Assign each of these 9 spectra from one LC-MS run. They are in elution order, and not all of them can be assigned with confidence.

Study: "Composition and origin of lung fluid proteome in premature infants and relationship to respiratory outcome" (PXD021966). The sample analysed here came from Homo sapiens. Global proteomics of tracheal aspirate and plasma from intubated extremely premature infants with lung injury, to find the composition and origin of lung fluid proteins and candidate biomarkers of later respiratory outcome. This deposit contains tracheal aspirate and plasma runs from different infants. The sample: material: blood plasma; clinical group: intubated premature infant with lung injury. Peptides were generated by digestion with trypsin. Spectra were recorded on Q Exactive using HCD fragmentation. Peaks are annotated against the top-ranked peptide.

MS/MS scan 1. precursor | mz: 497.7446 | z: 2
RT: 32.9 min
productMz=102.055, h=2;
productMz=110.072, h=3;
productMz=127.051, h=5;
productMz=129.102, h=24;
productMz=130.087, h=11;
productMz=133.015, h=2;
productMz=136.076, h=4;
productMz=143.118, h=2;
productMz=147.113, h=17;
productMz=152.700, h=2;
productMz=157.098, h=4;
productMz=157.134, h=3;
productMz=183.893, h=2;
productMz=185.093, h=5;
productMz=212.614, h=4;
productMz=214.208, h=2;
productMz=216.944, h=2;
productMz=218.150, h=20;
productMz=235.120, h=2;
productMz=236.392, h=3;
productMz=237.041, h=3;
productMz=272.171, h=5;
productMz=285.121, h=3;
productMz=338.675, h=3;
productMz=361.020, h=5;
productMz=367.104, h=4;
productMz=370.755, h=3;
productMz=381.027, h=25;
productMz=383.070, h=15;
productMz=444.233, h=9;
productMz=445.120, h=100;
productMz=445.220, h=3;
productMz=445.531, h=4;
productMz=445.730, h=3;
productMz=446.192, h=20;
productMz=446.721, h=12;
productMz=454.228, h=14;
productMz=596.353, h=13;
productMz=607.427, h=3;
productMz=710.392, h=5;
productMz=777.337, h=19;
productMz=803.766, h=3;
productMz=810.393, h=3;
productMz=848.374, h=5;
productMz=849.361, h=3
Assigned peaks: 102.055 -> immonium E, 129.102 -> y1-H2O, 130.087 -> y1-NH3, 147.113 -> y1, 157.098 -> a2, 185.093 -> b2, 218.150 -> y2, 445.220 -> y8-H2O++, 454.228 -> y8++, 777.337 -> b7, 810.393 -> y7, 848.374 -> b8
Putative peptide: SPELQAEAK, carrying a sodium ion in place of a proton (+21.982 Da) at an undetermined site, strong
Species: Homo sapiens; Precursor neutral mass: 993.475 Da

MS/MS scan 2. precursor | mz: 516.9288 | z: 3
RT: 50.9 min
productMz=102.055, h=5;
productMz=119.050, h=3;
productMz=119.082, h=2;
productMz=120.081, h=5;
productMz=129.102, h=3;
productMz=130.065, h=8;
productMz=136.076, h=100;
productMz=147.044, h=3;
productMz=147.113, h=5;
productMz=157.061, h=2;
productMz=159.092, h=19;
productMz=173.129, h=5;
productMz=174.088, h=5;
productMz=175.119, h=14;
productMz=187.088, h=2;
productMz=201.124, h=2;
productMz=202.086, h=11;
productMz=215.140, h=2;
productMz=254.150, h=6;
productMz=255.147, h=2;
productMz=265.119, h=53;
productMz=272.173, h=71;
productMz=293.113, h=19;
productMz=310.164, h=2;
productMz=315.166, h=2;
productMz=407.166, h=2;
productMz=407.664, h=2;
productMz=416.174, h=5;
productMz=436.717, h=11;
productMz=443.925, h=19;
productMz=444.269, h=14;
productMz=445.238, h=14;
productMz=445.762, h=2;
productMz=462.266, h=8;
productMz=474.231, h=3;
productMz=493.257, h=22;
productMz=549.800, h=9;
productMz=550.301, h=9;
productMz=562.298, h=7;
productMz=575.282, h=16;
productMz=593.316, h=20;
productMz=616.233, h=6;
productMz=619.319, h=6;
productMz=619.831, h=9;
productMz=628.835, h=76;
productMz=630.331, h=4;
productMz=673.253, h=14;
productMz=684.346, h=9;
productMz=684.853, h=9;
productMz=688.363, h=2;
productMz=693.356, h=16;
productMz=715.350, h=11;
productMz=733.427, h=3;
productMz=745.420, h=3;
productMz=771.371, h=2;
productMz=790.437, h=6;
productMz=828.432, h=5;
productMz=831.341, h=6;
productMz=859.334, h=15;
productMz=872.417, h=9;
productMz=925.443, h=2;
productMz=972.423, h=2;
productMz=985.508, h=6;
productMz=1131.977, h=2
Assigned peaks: 102.055 -> immonium E, 136.076 -> immonium Y, 173.129 -> int. SI-CO, 175.119 -> y1, 201.124 -> int. SI, 215.140 -> int. LT, 265.119 -> a2, 293.113 -> b2, 436.717 -> y7++, 445.238 -> y4-NH3, 462.266 -> y4, 493.257 -> y8++, 549.800 -> y9++, 550.301 -> y9++ isotope, 593.316 -> y10++, 619.831 -> y11-H2O++, 628.835 -> y11++, 684.346 -> y12-H2O++, 684.853 -> y12-H2O++ isotope, 693.356 -> y12++, 771.371 -> y6, 872.417 -> y7, 985.508 -> y8
Putative peptide: YEASILTH[+57.0215]DSSIR, weak; or YEASILTHD[+57.0215]SSIR, very weak
Precursor neutral mass: 1547.765 Da

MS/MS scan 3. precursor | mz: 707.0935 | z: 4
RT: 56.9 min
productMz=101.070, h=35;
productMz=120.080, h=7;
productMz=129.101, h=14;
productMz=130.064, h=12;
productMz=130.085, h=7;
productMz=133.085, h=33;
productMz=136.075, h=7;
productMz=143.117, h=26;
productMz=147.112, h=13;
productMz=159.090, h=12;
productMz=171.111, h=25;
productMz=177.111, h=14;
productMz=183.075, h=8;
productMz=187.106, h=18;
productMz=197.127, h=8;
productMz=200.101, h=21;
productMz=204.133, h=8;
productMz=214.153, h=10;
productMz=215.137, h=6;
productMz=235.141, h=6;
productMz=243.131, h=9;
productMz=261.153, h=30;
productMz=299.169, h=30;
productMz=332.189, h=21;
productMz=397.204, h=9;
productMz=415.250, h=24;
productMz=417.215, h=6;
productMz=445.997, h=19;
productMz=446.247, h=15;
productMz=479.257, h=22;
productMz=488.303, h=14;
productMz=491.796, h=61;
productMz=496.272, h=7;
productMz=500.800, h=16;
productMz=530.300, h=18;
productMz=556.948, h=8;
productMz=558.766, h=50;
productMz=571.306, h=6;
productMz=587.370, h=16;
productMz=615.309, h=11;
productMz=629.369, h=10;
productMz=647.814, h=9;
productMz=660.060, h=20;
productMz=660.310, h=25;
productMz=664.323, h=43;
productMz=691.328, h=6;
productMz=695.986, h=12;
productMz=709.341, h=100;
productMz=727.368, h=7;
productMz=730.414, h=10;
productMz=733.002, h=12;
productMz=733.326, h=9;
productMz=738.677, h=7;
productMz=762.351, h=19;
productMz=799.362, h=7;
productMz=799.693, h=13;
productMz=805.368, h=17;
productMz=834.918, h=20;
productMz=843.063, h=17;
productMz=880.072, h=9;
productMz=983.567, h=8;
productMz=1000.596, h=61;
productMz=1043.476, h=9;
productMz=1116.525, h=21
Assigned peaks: 101.070 -> immonium Q, 129.101 -> y1-H2O, 130.085 -> y1-NH3, 143.117 -> a2, 147.112 -> y1, 171.111 -> b2, 187.106 -> y2-NH3, 204.133 -> y2, 243.131 -> y6+++, 299.169 -> b3, 556.948 -> y14+++, 695.986 -> y17+++, 727.368 -> y6, 738.677 -> y18+++, 762.351 -> y19+++, 805.368 -> y20+++, 834.918 -> y14++, 843.063 -> y21+++, 1043.476 -> y17++
Putative peptide: VAQLEAQC[+57.0215]QEPC[+57.0215]KDTVQIH[+57.0215]DITGK, very weak; or VAQLEAQC[+57.0215]QEPC[+57.0215]KDTVQIHD[+57.0215]ITGK, very weak
Precursor neutral mass: 2824.345 Da

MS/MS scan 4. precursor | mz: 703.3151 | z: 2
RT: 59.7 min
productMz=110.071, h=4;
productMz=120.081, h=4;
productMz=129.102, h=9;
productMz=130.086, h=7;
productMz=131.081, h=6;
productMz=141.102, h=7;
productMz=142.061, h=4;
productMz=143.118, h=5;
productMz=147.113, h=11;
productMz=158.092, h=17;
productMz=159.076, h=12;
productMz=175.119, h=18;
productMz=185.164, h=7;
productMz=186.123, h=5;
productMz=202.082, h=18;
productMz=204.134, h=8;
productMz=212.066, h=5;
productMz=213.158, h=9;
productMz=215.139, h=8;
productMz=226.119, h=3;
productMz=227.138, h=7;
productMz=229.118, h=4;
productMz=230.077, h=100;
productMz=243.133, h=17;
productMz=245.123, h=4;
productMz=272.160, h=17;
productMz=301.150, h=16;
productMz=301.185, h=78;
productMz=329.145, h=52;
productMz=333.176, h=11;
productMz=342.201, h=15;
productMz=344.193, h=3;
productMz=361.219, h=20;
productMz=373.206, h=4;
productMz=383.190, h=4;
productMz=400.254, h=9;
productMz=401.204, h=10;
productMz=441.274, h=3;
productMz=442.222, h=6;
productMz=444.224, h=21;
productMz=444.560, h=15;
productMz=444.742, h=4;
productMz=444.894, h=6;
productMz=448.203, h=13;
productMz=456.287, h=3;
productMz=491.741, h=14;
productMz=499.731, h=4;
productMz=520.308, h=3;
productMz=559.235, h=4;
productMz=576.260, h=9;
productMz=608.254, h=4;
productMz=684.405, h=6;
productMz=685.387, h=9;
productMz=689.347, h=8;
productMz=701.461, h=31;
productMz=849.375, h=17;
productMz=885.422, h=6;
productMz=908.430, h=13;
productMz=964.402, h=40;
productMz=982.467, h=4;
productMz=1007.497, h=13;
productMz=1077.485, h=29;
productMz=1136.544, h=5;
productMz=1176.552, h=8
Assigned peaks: 129.102 -> y1-H2O, 130.086 -> y1-NH3, 147.113 -> y1, 185.164 -> int. VL-CO, 202.082 -> a2, 212.066 -> b2-H2O, 213.158 -> int. VL, 229.118 -> int. LD, 230.077 -> b2, 301.150 -> a3, 329.145 -> b3, 333.176 -> y3, 448.203 -> y4, 559.235 -> y5-NH3, 576.260 -> y5, 689.347 -> y6, 849.375 -> y7, 964.402 -> y8, 1077.485 -> y9, 1176.552 -> y10
Putative peptide: [+57.0215]-GDVLDC[+57.0215]LQDGEK, weak; or GD[+57.0215]VLDC[+57.0215]LQDGEK, very weak
Precursor neutral mass: 1404.616 Da

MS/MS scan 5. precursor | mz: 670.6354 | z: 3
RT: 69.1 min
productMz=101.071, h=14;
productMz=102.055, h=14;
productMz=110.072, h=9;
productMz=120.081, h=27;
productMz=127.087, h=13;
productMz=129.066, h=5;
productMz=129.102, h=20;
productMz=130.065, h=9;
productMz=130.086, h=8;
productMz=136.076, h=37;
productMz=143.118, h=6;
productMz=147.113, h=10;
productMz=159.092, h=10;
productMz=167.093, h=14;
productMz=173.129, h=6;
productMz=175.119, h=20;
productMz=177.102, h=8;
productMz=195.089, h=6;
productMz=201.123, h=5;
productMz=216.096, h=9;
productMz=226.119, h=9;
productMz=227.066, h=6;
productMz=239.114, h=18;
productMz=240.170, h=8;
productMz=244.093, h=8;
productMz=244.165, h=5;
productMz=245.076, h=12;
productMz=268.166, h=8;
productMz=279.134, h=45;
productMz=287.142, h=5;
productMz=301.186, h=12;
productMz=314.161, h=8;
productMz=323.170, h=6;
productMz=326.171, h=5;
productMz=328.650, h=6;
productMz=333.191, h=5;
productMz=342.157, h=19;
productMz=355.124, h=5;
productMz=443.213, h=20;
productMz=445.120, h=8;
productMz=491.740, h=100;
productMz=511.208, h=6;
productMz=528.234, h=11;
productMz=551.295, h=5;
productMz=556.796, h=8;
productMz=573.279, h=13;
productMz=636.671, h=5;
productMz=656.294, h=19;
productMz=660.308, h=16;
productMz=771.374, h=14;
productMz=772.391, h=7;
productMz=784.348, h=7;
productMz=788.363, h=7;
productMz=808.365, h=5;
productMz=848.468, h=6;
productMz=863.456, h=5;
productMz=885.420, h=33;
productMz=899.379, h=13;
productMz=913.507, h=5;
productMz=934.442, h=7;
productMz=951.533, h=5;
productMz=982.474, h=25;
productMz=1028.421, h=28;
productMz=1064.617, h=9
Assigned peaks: 101.071 -> immonium Q, 102.055 -> immonium E, 110.072 -> immonium H, 120.081 -> immonium F, 159.092 -> immonium W, 167.093 -> a1, 175.119 -> y1, 195.089 -> b1, 216.096 -> int. QS, 226.119 -> int. PQ, 227.066 -> int. DE-H2O, 244.093 -> int. QD, 245.076 -> int. DE, 287.142 -> y4++, 314.161 -> a2, 323.170 -> int. PPQ, 328.650 -> b4++, 342.157 -> b2, 443.213 -> y7++, 491.740 -> y8++, 528.234 -> b3, 573.279 -> y4, 656.294 -> b4, 660.308 -> y5, 784.348 -> b5, 788.363 -> y6, 885.420 -> y7, 899.379 -> b6, 982.474 -> y8, 1028.421 -> b7
Putative peptide: [+57.0215]-HFWQQDEPPQSPWDR, weak; or H[+57.0215]FWQQDEPPQSPWDR, weak
Species: Homo sapiens; Precursor neutral mass: 2008.884 Da

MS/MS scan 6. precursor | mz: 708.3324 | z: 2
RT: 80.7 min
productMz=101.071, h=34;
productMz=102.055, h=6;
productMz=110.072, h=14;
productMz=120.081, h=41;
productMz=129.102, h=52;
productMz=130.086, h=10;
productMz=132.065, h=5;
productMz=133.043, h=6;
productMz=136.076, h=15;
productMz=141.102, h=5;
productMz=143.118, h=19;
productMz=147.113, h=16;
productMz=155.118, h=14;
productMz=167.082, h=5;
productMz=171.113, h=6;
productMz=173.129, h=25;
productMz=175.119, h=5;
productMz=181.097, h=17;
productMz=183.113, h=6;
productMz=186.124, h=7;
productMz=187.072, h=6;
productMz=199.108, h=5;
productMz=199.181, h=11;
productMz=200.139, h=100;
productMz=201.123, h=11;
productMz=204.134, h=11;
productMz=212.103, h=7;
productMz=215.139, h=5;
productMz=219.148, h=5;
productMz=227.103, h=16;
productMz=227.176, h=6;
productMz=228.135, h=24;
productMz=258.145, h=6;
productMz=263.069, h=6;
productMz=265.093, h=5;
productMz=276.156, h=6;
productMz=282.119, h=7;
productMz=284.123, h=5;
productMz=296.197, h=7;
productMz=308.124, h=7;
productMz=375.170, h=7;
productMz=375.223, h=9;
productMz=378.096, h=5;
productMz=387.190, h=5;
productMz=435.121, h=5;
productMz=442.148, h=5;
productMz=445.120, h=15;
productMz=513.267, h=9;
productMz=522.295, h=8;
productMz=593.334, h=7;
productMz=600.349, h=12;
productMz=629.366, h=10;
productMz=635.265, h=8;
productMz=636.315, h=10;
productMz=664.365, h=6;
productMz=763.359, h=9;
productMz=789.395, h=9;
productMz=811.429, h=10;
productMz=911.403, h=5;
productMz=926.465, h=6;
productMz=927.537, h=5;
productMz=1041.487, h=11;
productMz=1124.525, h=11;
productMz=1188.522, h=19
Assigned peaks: 101.071 -> a1, 102.055 -> immonium E, 120.081 -> immonium F, 129.102 -> y1-H2O, 130.086 -> y1-NH3, 147.113 -> y1, 200.139 -> a2, 228.135 -> b2, 258.145 -> y2-H2O, 263.069 -> int. M[+15.9949]D, 276.156 -> y2, 375.170 -> b3, 375.223 -> y3, 378.096 -> int. M[+15.9949]DD, 522.295 -> y4, 593.334 -> y5, 664.365 -> y6, 811.429 -> y7, 926.465 -> y8, 1041.487 -> y9, 1124.525 -> y10-CH4SO, 1188.522 -> y10
Putative peptide: [+57.0215]-AVM[+15.9949]DDFAAFVEK, moderate
Precursor neutral mass: 1414.650 Da

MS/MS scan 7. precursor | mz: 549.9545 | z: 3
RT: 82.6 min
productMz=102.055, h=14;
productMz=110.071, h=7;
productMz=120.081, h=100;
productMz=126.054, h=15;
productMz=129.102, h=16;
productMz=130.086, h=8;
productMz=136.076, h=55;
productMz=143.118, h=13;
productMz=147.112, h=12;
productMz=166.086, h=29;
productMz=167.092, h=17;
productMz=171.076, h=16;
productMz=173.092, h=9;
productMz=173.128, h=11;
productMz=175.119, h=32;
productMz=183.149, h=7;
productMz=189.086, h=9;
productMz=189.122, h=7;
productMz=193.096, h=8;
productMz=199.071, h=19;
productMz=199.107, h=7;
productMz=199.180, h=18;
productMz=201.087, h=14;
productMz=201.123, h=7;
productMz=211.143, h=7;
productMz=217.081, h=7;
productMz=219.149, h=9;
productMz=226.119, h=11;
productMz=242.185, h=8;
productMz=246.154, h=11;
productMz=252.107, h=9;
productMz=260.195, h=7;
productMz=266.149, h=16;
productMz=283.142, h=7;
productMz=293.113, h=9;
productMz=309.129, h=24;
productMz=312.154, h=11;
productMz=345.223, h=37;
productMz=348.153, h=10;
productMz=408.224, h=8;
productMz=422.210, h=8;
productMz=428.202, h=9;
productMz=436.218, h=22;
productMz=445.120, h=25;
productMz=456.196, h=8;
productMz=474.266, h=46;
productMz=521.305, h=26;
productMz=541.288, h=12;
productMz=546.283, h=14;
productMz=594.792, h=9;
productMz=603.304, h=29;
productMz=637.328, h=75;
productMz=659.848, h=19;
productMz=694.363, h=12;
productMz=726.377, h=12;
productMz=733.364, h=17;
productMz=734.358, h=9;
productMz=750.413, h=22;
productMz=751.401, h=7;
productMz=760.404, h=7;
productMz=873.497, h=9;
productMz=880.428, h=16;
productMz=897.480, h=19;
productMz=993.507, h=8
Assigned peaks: nothing assigned
Putative peptide: no confident match
Precursor neutral mass: 1646.842 Da

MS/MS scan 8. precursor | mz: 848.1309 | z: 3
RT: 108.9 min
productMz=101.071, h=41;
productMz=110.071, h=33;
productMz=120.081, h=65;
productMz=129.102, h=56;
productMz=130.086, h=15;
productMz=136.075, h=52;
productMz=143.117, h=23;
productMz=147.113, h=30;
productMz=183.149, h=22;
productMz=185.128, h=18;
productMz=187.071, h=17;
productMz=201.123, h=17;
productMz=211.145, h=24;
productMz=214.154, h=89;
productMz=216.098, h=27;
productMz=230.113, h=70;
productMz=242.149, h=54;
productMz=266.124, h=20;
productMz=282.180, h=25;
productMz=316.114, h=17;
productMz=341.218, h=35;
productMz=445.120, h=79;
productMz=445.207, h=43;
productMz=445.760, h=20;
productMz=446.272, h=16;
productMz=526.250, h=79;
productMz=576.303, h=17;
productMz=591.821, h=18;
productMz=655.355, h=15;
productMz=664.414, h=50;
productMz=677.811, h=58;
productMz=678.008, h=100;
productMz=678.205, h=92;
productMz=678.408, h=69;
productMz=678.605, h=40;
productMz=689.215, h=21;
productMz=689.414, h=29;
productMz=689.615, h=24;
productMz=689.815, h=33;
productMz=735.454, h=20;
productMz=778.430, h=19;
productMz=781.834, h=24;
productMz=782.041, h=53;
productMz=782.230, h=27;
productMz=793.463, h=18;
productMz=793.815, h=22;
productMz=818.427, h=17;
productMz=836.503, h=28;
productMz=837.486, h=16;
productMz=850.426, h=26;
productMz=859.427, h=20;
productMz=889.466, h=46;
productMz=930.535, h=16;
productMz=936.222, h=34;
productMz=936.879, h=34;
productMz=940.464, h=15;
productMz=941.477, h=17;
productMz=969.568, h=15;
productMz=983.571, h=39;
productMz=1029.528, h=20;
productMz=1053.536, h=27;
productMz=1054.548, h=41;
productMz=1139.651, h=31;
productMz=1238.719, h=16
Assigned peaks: 110.071 -> immonium H, 120.081 -> immonium F, 129.102 -> y1-H2O, 130.086 -> y1-NH3, 147.113 -> y1, 201.123 -> y2-NH3, 591.821 -> b10-H2O++, 818.427 -> b6, 859.427 -> y7, 889.466 -> b7, 941.477 -> y8-NH3, 1029.528 -> y9
Putative peptide: [+57.0215]-RNPFVFAPTLLTVAVHFEEVAK, very weak
Precursor neutral mass: 2541.371 Da

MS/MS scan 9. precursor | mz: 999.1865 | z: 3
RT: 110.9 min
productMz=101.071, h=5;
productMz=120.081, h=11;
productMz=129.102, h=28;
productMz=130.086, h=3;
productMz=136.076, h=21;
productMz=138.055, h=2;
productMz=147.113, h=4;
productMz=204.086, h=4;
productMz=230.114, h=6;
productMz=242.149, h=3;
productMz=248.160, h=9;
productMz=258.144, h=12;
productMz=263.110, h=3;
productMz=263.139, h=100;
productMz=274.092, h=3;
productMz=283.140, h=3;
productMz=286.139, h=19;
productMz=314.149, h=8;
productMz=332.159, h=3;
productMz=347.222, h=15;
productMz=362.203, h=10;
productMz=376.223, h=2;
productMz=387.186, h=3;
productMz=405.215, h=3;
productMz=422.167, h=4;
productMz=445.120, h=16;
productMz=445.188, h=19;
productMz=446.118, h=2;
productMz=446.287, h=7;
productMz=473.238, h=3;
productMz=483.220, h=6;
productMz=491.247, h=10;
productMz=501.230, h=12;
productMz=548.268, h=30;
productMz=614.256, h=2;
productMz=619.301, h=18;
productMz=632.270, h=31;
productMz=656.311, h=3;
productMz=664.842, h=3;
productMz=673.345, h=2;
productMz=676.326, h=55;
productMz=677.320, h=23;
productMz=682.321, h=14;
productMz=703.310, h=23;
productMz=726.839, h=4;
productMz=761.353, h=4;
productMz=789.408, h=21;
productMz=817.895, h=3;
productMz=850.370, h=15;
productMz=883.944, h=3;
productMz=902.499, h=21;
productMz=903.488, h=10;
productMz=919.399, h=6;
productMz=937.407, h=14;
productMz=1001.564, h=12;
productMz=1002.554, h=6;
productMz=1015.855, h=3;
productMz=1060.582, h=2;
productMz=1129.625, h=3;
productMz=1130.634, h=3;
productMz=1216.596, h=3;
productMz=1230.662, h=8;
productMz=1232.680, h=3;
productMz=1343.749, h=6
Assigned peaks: 101.071 -> immonium Q, 120.081 -> immonium F, 129.102 -> a1, 130.086 -> y1-NH3, 147.113 -> y1, 230.114 -> int. TQ, 242.149 -> int. LGA, 248.160 -> y2, 258.144 -> a2, 286.139 -> b2, 314.149 -> int. FSP-H2O, 332.159 -> int. FSP, 362.203 -> y3, 387.186 -> b3, 473.238 -> y4-H2O, 483.220 -> b4-H2O, 491.247 -> y4, 501.230 -> b4, 548.268 -> y5, 614.256 -> b5-H2O, 619.301 -> y6, 632.270 -> b5, 676.326 -> y7, 703.310 -> b6, 789.408 -> y8, 850.370 -> b7, 902.499 -> y9, 919.399 -> b8-H2O, 937.407 -> b8, 1001.564 -> y10, 1129.625 -> y11, 1130.634 -> y11 isotope, 1230.662 -> y12, 1343.749 -> y13
Putative peptide: [+57.0215]-VETNMAFSPFSIASLLTQVLLGAGENTK, moderate
Precursor neutral mass: 2994.538 Da